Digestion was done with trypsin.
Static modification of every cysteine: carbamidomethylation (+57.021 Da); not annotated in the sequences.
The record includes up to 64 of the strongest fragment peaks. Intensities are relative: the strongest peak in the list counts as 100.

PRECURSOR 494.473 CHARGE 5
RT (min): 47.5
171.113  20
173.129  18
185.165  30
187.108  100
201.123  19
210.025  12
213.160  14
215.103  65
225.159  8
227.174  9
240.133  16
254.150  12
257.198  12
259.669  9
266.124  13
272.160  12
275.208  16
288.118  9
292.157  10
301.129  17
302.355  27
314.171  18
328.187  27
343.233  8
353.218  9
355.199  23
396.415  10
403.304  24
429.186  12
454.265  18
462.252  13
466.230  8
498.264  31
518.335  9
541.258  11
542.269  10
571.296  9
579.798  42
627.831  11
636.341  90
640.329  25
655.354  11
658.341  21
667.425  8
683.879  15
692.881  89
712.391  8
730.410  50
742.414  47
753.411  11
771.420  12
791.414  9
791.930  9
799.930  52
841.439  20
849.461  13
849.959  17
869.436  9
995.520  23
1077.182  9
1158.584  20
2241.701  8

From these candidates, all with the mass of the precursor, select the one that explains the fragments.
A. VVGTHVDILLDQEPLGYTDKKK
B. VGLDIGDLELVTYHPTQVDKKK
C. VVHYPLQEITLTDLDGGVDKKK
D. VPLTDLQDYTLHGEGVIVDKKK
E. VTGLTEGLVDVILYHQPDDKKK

Answer: E
Matched b and y ions stand at 4 for A, 5 for B, 5 for C, 4 for D and 18 for E.

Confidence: near certain
Peaks accounted for: 171.113 is int GL, 173.129 is a2, 185.165 is int LV-28, 187.108 is int VD-28, 201.123 is b2, 213.160 is int LV, 215.103 is int VD, 227.174 is int IL, 240.133 is b3-18, 254.150 is int TGL-18, 257.198 is y2-18, 259.669 is y4^2, 266.124 is int HQ, 272.160 is int TGL, 275.208 is y2, 288.118 is int TEG, 301.129 is int YH, 314.171 is int VDV, 328.187 is int LVD, 353.218 is b4-18, 403.304 is y3, 429.186 is int YHQ, 454.265 is b5-18, 462.252 is y11^3, 498.264 is y8^2, 518.335 is y4, 542.269 is int LYHQ, 579.798 is y9^2, 627.831 is y10-17^2, 636.341 is y10^2, 640.329 is b7-18, 658.341 is b7, 683.879 is y11-18^2, 692.881 is y11^2, 712.391 is y6-18, 730.410 is y6, 742.414 is y12^2, 753.411 is b8-18, 771.420 is b8, 791.414 is y13-17^2, 799.930 is y13^2, 841.439 is y7-17, 849.461 is y14^2, 849.959 is y14^2 M+1, 995.520 is y8, 1158.584 is y9